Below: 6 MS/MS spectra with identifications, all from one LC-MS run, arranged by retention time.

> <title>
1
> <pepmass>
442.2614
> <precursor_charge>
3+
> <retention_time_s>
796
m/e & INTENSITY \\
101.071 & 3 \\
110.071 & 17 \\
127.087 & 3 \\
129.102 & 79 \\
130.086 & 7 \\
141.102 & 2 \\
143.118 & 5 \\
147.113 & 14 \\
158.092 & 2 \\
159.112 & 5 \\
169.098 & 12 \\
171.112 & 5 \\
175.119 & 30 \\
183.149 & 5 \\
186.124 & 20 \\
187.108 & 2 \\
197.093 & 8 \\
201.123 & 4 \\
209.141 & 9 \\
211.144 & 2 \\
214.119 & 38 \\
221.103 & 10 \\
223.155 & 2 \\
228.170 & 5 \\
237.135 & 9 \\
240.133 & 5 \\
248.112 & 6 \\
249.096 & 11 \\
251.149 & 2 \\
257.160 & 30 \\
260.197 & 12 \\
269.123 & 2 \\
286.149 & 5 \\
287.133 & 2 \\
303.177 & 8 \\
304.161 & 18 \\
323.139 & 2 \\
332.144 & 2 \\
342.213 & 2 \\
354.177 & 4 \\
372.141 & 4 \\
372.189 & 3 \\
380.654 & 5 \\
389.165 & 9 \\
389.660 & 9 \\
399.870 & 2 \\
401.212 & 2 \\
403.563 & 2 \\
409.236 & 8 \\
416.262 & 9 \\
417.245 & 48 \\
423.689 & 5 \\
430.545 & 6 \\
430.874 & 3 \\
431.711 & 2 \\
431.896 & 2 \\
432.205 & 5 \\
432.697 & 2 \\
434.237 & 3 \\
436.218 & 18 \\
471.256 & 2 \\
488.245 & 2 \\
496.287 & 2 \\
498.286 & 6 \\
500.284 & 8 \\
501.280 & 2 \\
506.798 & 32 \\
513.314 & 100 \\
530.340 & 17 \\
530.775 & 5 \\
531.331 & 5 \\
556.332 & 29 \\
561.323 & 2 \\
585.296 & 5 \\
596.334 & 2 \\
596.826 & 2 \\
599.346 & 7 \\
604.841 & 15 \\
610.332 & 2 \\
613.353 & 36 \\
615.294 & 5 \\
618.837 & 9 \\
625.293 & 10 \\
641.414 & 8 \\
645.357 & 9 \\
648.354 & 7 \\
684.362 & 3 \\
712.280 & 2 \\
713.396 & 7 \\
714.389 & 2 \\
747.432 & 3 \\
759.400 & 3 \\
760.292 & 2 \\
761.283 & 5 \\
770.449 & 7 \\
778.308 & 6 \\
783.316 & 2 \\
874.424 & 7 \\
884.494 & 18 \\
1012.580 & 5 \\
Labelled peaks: [(175.119, "y1"), (303.177, "y2"), (416.262, "y3"), (513.314, "y4"), (257.160, "y4^2+"), (641.414, "y5"), (770.449, "y6"), (884.494, "y7"), (1012.580, "y8"), (506.798, "y8^2+"), (556.332, "y9^2+"), (613.353, "y10^2+"), (409.236, "y10^3+"), (214.119, "b2"), (684.362, "b6"), (158.092, "y1-NH3"), (286.149, "y2-NH3"), (496.287, "y4-NH3"), (434.237, "y7-NH3^2+"), (498.286, "y8-NH3^2+"), (604.841, "y10-NH3^2+"), (197.093, "b2-NH3"), (186.124, "a2"), (183.149, "internal PL-CO"), (211.144, "internal PL"), (228.170, "internal VK"), (342.213, "internal NVK"), (354.177, "internal KNE-H2O"), (372.189, "internal KNE"), (471.256, "internal VKNE"), (500.284, "internal KNEK"), (101.071, "immonium Q")]
Peptide call: VNVKNEKPLQR
ID confidence: 99%
Modifications: none | Neutral mass: 1323.762 Da
Likely co-fragmented peptide: QHGKDNDLIER (3+, m/z 442.22): y2 304.161, y3 417.245, y5 645.357, y6 759.400, y7 874.424

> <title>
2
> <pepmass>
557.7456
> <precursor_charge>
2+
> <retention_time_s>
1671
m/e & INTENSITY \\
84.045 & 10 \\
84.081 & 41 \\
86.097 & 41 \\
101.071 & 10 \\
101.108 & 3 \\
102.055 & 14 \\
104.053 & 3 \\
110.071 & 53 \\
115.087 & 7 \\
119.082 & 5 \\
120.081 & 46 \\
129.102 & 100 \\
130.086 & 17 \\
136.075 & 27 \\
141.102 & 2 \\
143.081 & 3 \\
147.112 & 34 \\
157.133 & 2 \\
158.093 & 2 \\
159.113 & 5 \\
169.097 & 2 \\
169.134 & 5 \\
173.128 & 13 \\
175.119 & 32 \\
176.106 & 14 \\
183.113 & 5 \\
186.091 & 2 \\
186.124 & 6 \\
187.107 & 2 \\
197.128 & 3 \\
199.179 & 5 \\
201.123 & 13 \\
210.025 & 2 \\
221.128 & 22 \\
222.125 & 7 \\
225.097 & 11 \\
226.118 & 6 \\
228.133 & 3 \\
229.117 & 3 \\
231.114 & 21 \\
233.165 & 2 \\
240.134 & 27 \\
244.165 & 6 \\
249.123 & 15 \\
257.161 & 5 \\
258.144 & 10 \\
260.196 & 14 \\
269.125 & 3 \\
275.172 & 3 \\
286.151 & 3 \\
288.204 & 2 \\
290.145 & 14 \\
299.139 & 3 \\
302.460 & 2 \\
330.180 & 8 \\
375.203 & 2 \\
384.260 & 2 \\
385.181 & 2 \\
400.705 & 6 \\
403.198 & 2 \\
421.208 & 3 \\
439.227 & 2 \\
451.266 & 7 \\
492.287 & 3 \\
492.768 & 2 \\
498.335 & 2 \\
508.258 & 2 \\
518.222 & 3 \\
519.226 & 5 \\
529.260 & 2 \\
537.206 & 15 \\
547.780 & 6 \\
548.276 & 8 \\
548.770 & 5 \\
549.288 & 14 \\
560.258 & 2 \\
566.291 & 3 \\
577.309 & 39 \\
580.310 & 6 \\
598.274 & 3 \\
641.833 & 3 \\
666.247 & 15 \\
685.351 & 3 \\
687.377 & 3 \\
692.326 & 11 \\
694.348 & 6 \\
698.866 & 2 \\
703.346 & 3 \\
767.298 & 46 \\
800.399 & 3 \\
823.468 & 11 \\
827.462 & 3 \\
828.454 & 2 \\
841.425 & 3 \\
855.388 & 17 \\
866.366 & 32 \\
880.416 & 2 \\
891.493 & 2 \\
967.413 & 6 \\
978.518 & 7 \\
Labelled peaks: [(175.119, "y1"), (290.145, "y2"), (537.206, "y4"), (666.247, "y5"), (767.298, "y6"), (866.366, "y7"), (967.413, "y8"), (249.123, "b2"), (158.093, "y1-NH3"), (231.114, "b2-H2O"), (330.180, "b3-H2O"), (221.128, "a2"), (84.045, "immonium E-H2O"), (102.055, "immonium E"), (120.081, "immonium F")]
Peptide call: FTVTESC[+57.0215]DR
ID confidence: 99%
Modifications: carbamidomethylation on C7 | Taxon: Nasonia vitripennis | Neutral mass: 1113.477 Da
Likely co-fragmented peptide: HSEIVAGFQK (2+, m/z 558.30): y1 147.112, b2 225.097, y2 275.172, b5 566.291, b7 694.348, y8 891.493, y9 978.518

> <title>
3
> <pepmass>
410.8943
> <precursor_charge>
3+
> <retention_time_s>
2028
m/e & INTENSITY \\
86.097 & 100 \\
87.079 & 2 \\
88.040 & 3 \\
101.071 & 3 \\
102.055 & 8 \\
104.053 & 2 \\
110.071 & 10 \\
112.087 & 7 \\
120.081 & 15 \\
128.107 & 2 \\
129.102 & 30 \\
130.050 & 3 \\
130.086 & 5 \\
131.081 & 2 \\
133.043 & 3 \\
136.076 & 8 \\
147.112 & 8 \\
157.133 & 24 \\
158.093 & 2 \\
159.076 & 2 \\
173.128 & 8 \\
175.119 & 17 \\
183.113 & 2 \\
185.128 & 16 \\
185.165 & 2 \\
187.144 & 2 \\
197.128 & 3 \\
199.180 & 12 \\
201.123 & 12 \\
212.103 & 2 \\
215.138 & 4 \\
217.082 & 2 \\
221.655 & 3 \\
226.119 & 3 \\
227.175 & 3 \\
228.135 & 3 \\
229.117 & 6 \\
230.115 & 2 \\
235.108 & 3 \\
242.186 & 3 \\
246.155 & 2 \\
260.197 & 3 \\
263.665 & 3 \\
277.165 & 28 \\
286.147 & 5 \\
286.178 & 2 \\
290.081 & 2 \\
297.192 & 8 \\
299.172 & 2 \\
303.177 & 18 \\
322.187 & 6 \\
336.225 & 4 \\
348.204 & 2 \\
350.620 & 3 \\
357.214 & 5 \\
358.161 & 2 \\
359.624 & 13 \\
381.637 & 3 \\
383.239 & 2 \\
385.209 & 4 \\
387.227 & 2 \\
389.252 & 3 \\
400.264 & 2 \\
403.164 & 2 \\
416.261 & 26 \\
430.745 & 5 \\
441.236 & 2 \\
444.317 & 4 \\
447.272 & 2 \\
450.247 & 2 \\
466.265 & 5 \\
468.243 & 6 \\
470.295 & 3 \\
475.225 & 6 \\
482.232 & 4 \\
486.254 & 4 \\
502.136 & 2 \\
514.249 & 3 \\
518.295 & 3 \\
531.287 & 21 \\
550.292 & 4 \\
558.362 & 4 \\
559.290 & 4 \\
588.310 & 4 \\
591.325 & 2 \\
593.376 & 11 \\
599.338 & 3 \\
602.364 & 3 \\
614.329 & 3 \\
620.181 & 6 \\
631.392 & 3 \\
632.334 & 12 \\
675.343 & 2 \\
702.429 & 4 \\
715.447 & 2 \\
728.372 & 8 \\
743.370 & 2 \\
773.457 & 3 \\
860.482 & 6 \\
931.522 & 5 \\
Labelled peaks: [(175.119, "y1"), (303.177, "y2"), (416.261, "y3"), (531.287, "y4"), (632.334, "y5"), (559.290, "y9^2+"), (242.186, "b2"), (357.214, "b3"), (470.295, "b4"), (599.338, "b5"), (158.093, "y1-NH3"), (286.147, "y2-NH3"), (614.329, "y5-H2O"), (743.370, "y6-H2O"), (550.292, "y9-H2O^2+"), (358.161, "internal DLE"), (486.254, "internal KDLE"), (86.097, "immonium L/I"), (88.040, "immonium D"), (101.071, "immonium Q"), (102.055, "immonium E"), (112.087, "immonium R-NH3")]
Peptide call: LKDLETDLQR
ID confidence: 99%
Modifications: none | Neutral mass: 1229.661 Da

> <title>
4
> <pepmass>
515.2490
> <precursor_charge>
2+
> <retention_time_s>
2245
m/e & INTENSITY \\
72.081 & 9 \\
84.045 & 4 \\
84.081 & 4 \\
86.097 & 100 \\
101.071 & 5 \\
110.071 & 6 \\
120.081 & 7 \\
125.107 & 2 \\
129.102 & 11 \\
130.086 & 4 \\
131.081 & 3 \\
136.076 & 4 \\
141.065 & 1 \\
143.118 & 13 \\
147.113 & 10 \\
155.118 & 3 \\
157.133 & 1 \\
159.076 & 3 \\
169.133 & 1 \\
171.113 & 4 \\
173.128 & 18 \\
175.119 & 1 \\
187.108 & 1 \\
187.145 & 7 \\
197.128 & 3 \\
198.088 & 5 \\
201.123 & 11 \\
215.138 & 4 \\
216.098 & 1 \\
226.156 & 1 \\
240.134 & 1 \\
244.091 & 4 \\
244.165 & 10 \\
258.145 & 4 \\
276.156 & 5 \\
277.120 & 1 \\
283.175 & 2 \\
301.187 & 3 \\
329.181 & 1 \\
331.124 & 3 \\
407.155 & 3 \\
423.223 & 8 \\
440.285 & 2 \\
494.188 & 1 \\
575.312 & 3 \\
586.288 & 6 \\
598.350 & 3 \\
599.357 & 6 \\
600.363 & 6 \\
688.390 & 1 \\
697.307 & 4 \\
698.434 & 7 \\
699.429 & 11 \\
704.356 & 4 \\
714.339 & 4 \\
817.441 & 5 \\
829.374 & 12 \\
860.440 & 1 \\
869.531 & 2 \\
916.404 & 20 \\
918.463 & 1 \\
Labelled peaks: [(147.113, "y1"), (276.156, "y2"), (423.223, "y3"), (586.288, "y4"), (714.339, "y5"), (829.374, "y6"), (916.404, "y7"), (201.123, "b2"), (129.102, "y1-H2O"), (130.086, "y1-NH3"), (258.145, "y2-H2O"), (173.128, "a2"), (216.098, "internal DQ-CO"), (244.091, "internal DQ"), (277.120, "internal FE"), (331.124, "internal SDQ"), (407.155, "internal DQY"), (494.188, "internal SDQY"), (84.045, "immonium E-H2O"), (84.081, "immonium K-NH3"), (86.097, "immonium L/I"), (101.071, "immonium Q"), (120.081, "immonium F"), (136.076, "immonium Y")]
Peptide call: LSDQYFEK
ID confidence: 99%
Modifications: none | Taxon: Nasonia vitripennis | Neutral mass: 1028.483 Da

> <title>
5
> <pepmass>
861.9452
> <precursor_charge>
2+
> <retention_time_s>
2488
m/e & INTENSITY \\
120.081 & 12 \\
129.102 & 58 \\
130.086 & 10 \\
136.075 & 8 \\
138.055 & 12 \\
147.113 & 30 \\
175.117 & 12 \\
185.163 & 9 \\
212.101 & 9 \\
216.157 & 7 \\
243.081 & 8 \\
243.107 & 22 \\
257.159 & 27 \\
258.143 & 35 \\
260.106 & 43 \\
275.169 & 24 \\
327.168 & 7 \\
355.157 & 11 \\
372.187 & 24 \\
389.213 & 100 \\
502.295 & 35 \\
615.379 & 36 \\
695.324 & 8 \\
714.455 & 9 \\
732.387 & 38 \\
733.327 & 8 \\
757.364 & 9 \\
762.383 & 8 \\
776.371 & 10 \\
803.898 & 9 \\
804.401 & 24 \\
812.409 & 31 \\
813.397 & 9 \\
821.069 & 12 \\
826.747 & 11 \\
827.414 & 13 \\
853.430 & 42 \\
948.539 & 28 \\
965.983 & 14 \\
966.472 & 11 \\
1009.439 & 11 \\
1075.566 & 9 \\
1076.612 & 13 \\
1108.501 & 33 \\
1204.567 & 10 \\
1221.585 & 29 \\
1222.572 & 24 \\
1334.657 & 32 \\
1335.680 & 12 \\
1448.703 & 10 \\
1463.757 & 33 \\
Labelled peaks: [(147.113, "y1"), (275.169, "y2"), (389.213, "y3"), (502.295, "y4"), (615.379, "y5"), (714.455, "y6"), (948.539, "y8"), (1463.757, "y13"), (732.387, "y13^2+"), (812.409, "y14^2+"), (260.106, "b2"), (1009.439, "b9"), (1108.501, "b10"), (1221.585, "b11"), (1334.657, "b12"), (1448.703, "b13"), (129.102, "y1-H2O"), (130.086, "y1-NH3"), (257.159, "y2-H2O"), (258.143, "y2-NH3"), (372.187, "y3-NH3"), (803.898, "y14-NH3^2+"), (1204.567, "b11-NH3"), (853.430, "prec-NH3^2+"), (243.107, "internal NQ"), (120.081, "immonium F")]
Peptide call: VC[+57.0215]NGTDKSFVLINQK
ID confidence: 99%
Modifications: carbamidomethylation on C2 | Taxon: Nasonia vitripennis | Neutral mass: 1721.876 Da

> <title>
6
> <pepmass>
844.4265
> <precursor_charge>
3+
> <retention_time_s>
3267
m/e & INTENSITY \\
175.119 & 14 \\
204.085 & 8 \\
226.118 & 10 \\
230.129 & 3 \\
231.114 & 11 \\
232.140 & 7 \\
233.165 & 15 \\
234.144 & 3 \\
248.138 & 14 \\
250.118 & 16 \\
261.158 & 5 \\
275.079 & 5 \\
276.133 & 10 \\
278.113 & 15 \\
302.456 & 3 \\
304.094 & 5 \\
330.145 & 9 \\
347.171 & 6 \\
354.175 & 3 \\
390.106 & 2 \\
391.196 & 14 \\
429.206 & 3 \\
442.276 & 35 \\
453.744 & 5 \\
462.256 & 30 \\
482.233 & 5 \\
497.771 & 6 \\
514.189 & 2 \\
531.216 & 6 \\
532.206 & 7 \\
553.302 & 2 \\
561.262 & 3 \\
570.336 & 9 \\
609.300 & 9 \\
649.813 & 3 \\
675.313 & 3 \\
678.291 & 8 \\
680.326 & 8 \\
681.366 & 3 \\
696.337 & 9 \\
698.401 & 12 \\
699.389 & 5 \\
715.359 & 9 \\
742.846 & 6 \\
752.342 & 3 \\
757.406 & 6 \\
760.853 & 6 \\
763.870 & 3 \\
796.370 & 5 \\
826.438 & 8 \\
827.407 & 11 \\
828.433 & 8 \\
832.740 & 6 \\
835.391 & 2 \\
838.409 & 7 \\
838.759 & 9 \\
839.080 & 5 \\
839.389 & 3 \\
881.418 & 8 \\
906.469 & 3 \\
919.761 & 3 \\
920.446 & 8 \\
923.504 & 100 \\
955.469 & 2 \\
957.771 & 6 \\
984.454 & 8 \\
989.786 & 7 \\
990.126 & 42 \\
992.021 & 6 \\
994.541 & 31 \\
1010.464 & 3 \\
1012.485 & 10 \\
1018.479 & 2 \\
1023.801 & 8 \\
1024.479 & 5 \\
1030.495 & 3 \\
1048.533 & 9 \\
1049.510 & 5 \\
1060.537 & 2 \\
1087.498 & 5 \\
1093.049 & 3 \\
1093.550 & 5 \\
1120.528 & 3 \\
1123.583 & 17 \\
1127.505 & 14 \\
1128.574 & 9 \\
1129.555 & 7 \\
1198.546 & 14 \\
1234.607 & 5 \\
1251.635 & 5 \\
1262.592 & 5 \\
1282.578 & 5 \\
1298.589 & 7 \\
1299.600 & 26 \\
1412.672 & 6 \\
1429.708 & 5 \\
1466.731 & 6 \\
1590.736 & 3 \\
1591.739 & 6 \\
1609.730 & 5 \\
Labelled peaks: [(175.119, "y1"), (232.140, "y2"), (442.276, "y4"), (570.336, "y5"), (923.504, "y8"), (462.256, "y8^2+"), (994.541, "y9"), (497.771, "y9^2+"), (1123.583, "y10"), (1251.635, "y11"), (1466.731, "y13"), (992.021, "y17^2+"), (1093.049, "y19^2+"), (1128.574, "y20^2+"), (276.133, "b2"), (347.171, "b3"), (553.302, "y5-NH3"), (681.366, "y6-NH3"), (906.469, "y8-NH3"), (453.744, "y8-NH3^2+"), (1234.607, "y11-NH3"), (330.145, "b3-NH3"), (531.216, "b5-H2O"), (532.206, "b5-NH3"), (678.291, "b6-H2O"), (920.446, "b8-NH3"), (696.337, "b12-NH3^2+"), (760.853, "b13-NH3^2+"), (1590.736, "b14-H2O"), (1591.739, "b14-NH3"), (796.370, "b14-NH3^2+"), (248.138, "a2"), (226.118, "internal PQ"), (354.175, "internal PQQ"), (482.233, "internal PQQQ"), (1093.550, "y19^2+ 13C")]
Peptide call: QFASDFKLQTNQEAPQQQPLGR
ID confidence: 99%
Modifications: none | Neutral mass: 2530.258 Da
Likely co-fragmented peptide: NYLTADGQFAYQNGK (2+, m/z 845.39): b2 278.113, b3 391.196, y5 609.300, y7 827.407, y9 1012.485, y10 1127.505, y11 1198.546, y12 1299.600, y13 1412.672

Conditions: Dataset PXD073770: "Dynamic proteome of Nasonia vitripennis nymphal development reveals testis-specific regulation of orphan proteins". Taxonomy: Nasonia vitripennis. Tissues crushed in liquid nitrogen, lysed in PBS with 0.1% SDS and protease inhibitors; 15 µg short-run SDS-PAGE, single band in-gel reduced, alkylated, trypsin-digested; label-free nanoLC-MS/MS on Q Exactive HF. enzyme=trypsin. Instrument: Q Exactive HF.